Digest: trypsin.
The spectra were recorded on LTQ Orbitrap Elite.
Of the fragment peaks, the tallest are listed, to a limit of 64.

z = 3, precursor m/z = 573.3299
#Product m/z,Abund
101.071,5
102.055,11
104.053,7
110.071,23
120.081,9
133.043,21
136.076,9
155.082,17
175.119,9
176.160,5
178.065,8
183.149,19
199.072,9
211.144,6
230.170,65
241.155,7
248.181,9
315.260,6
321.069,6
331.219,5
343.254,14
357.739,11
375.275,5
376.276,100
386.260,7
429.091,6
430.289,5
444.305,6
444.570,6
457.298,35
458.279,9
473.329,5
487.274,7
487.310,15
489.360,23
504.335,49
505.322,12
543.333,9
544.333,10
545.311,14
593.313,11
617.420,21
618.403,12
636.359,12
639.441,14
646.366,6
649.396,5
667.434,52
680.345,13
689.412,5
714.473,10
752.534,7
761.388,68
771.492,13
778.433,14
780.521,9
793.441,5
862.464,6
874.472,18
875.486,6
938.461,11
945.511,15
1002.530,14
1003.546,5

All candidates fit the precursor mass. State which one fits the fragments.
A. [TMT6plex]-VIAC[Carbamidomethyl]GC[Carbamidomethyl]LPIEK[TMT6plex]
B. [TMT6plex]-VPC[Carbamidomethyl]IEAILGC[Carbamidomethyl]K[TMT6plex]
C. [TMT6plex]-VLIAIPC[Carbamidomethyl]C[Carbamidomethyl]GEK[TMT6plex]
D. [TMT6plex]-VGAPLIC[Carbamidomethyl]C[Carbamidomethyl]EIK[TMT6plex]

D; [TMT6plex]-VGAPLIC[Carbamidomethyl]C[Carbamidomethyl]EIK[TMT6plex].

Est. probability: 0.99
Ions assigned: y1 376.276, y2 489.360, y3 618.403, y4 778.433, y5 938.461, b2 386.260, b3 457.298, b5 667.434, b6 780.521, a5 639.441, imm. E 102.055, imm. C(cam) 133.043, intact tag 230.170